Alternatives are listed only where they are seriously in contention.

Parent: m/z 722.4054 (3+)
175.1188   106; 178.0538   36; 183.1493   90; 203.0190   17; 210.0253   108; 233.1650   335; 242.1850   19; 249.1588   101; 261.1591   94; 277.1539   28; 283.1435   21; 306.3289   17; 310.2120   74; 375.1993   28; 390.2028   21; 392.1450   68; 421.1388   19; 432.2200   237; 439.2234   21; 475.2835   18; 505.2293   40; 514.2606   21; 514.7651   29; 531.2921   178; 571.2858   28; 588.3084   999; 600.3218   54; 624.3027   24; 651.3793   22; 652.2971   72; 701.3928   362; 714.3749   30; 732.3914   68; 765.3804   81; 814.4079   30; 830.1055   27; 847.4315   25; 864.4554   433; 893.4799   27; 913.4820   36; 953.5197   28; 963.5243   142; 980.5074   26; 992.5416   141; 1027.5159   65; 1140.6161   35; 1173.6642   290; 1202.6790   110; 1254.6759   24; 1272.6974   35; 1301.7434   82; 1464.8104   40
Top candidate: FIEDFIKVPIVYIGVGAER
Probability: 99%
Alternative assignments: none
Monoisotopic mass: 2164.1932 Da | Precursor error: +0.5 ppm | Intensity explained: 84% | Bonds covered: 15 of 18 | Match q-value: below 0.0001 | Observed mass: 2164.194 Da
Peak annotations: 175.1188 y1 | 233.1650 a2 | 242.1850 internal-IK | 249.1588 internal-YI-CO | 261.1591 b2 | 277.1539 internal-YI | 310.2120 internal-VPI | 375.1993 y3 | 390.2028 b3 | 392.1450 internal-EDF | 432.2200 y4 | 505.2293 b4 | 514.2606 y5-NH3 | 531.2921 y5 | 571.2858 y6-NH3 | 588.3084 y6 | 624.3027 a5 | 651.3793 b11++ | 652.2971 b5 | 701.3928 y7 | 765.3804 b6 | 847.4315 y8-NH3 | 864.4554 y8 | 893.4799 b7 | 963.5243 y9 | 992.5416 b8 | 1173.6642 y11 | 1202.6790 b10 | 1301.7434 b11 | 1464.8104 b12

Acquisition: The sample is from Caenorhabditis elegans. Proteolysis was carried out with trypsin. The mass spectrometer used for acquisition was Q Exactive.